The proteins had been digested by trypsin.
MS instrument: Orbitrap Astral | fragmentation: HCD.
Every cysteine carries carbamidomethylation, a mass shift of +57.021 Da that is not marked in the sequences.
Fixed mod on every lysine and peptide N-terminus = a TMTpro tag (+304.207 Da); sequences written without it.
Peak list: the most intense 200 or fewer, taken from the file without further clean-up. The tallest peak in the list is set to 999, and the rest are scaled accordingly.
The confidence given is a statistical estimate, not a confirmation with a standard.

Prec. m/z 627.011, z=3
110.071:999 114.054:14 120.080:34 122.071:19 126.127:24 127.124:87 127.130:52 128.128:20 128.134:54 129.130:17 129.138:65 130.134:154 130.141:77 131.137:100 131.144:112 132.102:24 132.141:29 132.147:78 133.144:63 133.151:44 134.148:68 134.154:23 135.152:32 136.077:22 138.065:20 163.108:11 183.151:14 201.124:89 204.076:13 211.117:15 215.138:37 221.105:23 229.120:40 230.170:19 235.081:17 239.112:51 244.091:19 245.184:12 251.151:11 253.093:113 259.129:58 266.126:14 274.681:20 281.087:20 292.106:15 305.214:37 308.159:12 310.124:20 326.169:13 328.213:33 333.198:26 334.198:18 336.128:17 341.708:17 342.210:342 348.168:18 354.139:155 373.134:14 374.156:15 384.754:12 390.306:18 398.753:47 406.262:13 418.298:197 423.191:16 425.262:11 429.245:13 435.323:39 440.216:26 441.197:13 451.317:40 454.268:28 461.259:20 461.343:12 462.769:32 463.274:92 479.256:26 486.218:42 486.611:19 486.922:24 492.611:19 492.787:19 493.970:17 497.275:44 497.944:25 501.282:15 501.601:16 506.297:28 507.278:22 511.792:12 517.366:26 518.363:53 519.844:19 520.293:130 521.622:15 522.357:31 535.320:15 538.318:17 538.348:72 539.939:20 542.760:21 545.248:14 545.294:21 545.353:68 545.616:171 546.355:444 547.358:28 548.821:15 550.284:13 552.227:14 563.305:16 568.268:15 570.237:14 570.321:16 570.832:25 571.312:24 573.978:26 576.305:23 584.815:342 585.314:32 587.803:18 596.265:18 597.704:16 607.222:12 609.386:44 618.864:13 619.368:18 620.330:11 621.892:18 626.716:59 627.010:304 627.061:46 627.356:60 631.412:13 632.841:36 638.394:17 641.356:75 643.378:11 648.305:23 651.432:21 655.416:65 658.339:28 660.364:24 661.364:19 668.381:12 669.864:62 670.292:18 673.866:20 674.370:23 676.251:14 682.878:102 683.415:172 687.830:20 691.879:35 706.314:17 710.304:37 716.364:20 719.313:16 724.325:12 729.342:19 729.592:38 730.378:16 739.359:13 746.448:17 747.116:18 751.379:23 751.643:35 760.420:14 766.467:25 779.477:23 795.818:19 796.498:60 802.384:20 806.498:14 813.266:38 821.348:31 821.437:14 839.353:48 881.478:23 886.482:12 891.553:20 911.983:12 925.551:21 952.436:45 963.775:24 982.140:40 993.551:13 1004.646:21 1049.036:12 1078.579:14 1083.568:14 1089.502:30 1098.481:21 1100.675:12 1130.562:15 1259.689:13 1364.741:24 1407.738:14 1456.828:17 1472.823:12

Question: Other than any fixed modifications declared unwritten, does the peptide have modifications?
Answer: No modifications to list.

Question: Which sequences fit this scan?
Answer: {"LQHLENELTHDII": "very high, 99%"}

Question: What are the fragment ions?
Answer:
245.184	y2
497.275	y4
418.298	b1
546.355	b2
683.415	b3
342.210	b3^2
796.498	b4
398.753	b4^2
463.274	b5^2
520.293	b6^2
584.815	b7^2
641.356	b8^2
691.879	b9^2
479.256	y4-18
658.339	y11-18^2
779.477	b4-17
454.268	b5-18^2
576.305	b7-17^2
632.841	b8-17^2
1364.741	b9-18
682.878	b9-18^2
390.306	a1
518.363	a2
655.416	a3
627.010	parent^3
201.124	internal DI-28
211.117	internal TH-28
215.138	internal LT
221.105	internal TH-18
229.120	internal DI
239.112	internal TH
244.091	internal EN
251.151	internal HL
253.093	internal HD
266.126	internal QH
336.128	internal THD-18
354.139	internal THD
373.134	internal ENE
486.218	internal LENE
110.071	imm H
305.214	whole tag
126.127	reporter
127.124	reporter
127.130	reporter
128.128	reporter
128.134	reporter
129.130	reporter
129.138	reporter
130.134	reporter
130.141	reporter
131.137	reporter
131.144	reporter
132.141	reporter
132.147	reporter
133.144	reporter
133.151	reporter
134.148	reporter
134.154	reporter
135.152	reporter
547.358	b2 isotope
585.314	b7^2 isotope

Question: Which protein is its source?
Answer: Alpha-1-antitrypsin (SERPINA1, P01009), residues 284 to 296.

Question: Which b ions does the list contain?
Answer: b1, b2, b3, b4, b5, b6, b7, b8 and b9.

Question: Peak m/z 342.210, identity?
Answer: The ion b3^2 gives the peak at m/z 342.210; it corresponds to the first 3 residues (LQH), charge 2+.

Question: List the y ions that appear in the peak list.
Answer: y2 and y4.